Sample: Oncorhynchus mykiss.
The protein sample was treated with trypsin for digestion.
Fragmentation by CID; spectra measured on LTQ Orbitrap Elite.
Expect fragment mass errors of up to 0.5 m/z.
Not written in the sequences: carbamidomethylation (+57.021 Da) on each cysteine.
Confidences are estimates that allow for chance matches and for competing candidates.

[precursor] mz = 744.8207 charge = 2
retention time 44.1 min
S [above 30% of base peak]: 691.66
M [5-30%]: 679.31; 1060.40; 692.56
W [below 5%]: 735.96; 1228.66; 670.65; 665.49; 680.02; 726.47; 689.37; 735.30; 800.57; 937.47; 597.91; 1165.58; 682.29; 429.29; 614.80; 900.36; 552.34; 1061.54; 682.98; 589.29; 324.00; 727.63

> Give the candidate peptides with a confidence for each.
#1 YCVEHPNCPAEL (confidence 0.99)

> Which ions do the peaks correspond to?
* 429.29 = y4
* 589.29 = y5 +C
* 800.57 = y7 +PN
* 937.47 = y8 +H
* 1165.58 = y10 +VE
* 552.34 = b4
* 689.37 = b5 +H
* 900.36 = b7 +PN
* 1060.40 = b8 +C
* 1228.66 = b10 +PA
* 679.31 = b11²⁺ +E
* 735.96 = p-H2O²⁺
* 1061.54 = b8 M+1

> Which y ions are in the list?
y4, y5, y7, y8 and y10.

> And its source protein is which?
Vitellogenin (vtg1, Q92093), residues 446 to 457 (other genes whose proteins hold it: 33).

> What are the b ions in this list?
b4, b5, b7, b8, b10 and b11.